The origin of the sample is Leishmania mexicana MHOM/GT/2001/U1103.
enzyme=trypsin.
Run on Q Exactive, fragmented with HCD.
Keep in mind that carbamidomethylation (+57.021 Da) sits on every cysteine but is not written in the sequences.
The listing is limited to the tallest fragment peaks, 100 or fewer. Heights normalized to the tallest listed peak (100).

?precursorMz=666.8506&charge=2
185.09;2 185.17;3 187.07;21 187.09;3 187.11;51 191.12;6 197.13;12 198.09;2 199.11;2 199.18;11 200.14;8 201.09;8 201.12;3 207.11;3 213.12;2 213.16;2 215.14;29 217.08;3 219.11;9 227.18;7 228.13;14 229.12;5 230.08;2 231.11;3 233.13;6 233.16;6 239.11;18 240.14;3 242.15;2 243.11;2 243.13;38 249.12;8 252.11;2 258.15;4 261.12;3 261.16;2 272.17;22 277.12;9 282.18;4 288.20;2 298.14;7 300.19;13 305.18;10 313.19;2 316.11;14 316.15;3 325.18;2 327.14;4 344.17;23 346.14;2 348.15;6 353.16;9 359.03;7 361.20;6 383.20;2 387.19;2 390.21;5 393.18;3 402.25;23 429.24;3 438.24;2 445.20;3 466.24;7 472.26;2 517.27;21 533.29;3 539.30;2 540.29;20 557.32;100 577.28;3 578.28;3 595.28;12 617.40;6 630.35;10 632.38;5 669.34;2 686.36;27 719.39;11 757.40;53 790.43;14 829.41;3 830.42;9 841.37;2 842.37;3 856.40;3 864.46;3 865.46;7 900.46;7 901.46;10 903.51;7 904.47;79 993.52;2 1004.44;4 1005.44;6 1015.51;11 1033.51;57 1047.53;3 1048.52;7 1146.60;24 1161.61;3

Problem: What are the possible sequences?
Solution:
#1 SVIEFAEPVWR (high, 99%)

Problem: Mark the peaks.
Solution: 557.32 -> y4, 904.47 -> y7, 1033.51 -> y8, 757.40 -> y6, 187.11 -> b2, 243.13 -> internal-IE, 215.14 -> internal-IE-CO, 686.36 -> y5, 1146.60 -> y9, 344.17 -> y2-NH3, 540.29 -> y4-NH3, 300.19 -> b3, 197.13 -> internal-PV, 1015.51 -> y8-H2O, 219.11 -> internal-FA, 277.12 -> internal-EF, 249.12 -> internal-EF-CO, 201.09 -> internal-AE, 298.14 -> internal-AEP, 361.20 -> y2, 191.12 -> internal-FA-CO, 390.21 -> internal-IEF, 282.18 -> b3-H2O, 429.24 -> b4, 185.17 -> internal-VI-CO, 213.16 -> internal-VI, 669.34 -> y5-NH3

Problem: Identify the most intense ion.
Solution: m/z 557.32 is assigned as y4, that is, the last 4 residues (PVWR), charge 1+.

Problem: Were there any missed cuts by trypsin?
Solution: None present.

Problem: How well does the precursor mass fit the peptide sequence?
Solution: Calc. m/z 666.8510, error -0.6 ppm.

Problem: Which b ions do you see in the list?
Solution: b2, b3 and b4.